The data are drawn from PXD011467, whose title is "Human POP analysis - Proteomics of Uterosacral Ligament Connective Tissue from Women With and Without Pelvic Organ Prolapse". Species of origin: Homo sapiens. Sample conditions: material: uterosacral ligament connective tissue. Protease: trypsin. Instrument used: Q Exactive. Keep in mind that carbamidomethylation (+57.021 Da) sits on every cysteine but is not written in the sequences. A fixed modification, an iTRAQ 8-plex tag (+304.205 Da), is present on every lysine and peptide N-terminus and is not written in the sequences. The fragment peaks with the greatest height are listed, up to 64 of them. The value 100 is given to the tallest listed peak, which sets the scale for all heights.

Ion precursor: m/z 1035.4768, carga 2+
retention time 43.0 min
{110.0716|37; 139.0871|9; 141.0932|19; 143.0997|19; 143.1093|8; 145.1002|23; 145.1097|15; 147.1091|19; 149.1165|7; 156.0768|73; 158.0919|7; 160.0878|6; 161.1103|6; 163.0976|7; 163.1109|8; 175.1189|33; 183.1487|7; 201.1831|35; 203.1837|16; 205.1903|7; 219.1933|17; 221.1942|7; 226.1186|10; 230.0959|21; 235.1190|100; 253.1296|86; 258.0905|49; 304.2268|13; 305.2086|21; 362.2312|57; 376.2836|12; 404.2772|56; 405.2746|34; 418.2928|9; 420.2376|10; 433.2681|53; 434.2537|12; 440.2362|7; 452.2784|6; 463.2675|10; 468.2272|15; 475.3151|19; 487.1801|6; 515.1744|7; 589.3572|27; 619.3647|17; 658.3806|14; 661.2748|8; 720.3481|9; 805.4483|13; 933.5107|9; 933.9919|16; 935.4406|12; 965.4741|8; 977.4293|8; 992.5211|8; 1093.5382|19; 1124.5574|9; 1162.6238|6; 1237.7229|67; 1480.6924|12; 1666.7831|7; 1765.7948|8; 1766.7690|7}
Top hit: GAPQFCQPCPCPLPH
Confidence: confident, 99%
Elemental formula: C83[13C]7H136N25[15N]O24S3
Monoisotopic mass: 2068.9588 Da
Mass error: -9.5 ppm
Share of listed intensity explained: 43%
Backbone bonds with an ion: 10 of 14
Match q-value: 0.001
From protein: Laminin subunit alpha-4 (LAMA4, Q16363)
Observed mass: 2068.939 Da
Specificity: one end was not made by the enzyme
Residues whose order the peaks leave open: P3-Q4, P8-C9, P10-C11, P12-L13
Fragment matches:
- 110.0716: imm. H
- 156.0768: y1+
- 235.1190: y2-H2O+
- 253.1296: y2+
- 362.2312: b1+
- 405.2746: a2+
- 433.2681: b2+
- 463.2675: y4+
- 468.2272: PCPL internal
- 515.1744: PCPC internal
- 658.3806: b4+
- 661.2748: PQFCQ internal
- 720.3481: y6+
- 805.4483: b5+
- 965.4741: b6+
- 977.4293: y8+
- 1093.5382: b7+